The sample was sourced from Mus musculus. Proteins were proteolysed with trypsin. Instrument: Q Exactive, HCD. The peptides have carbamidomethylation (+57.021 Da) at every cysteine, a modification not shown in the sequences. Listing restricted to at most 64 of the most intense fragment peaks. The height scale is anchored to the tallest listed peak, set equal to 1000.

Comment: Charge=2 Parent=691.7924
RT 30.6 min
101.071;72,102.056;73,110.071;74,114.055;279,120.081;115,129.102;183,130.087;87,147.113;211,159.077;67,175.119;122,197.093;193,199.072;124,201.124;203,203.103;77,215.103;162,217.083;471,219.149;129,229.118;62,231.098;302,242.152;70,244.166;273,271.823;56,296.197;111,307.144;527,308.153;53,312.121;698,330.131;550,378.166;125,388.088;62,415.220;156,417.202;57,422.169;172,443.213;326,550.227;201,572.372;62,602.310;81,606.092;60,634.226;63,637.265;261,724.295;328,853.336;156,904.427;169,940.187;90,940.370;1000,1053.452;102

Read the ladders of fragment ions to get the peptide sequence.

For the precursor at m/z 691.7924 in charge state 2+, the neutral mass is 1381.570 Da.

Take water plus a proton (19.018) as the start and read the y series from the C-terminus:
y1 147.113: +128.095 = K
y2 307.144: +160.031 = C(+57.02)
y3 422.169: +115.025 = D
y 550.227: +128.058 = a gap, perhaps Q, or A + G
y 637.265: +87.038 = S
y 724.295: +87.030 = S
y 853.336: +129.041 = E
y 940.370: +87.034 = S
y 1053.452: +113.082 = L/I
Delta mass, final y ion to intact peptide (MH+): 329.13 = a gap (residues unknown)

b series from the N-terminal end, starting value H+ (1.007):
b1 114.055: +113.048 = A with the terminal +42.01
b2 215.103: +101.048 = T
b3 330.131: +115.028 = D
b4 443.213: +113.082 = L/I

Reading, N- to C-terminus: (+42.01)-ATDLSESS[gap 128.058]DCK (unresolved stretches are given as masses). Each L may be isoleucine.

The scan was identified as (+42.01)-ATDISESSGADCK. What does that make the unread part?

GA accounts for the 128.058 gap (calc. 128.059).
Calculated mass 1381.567 Da; observed 1381.570 Da.

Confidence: 99%
Ion assignments:
| m/z | ion |
|---|---|
| 940.37 | y(9) |
| 312.12 | b(3)-H2O |
| 330.13 | b(3) |
| 307.14 | y(2) |
| 217.08 | int TD |
| 724.30 | y(7) |
| 443.21 | b(4) |
| 114.06 | b(1) |
| 637.27 | y(6) |
| 147.11 | y(1) |
| 201.12 | int IS |
| 550.23 | y(5) |
| 197.09 | b(2)-H2O |
| 129.10 | y(1)-H2O |
| 422.17 | y(3) |
| 215.10 | b(2) |
| 415.22 | a(4) |
| 853.34 | y(8) |
| 199.07 | int TD-H2O |
| 1053.45 | y(10) |
| 130.09 | y(1)-NH3 |
| 102.06 | E immonium |
| 229.12 | int DI |
| 417.20 | int TDIS |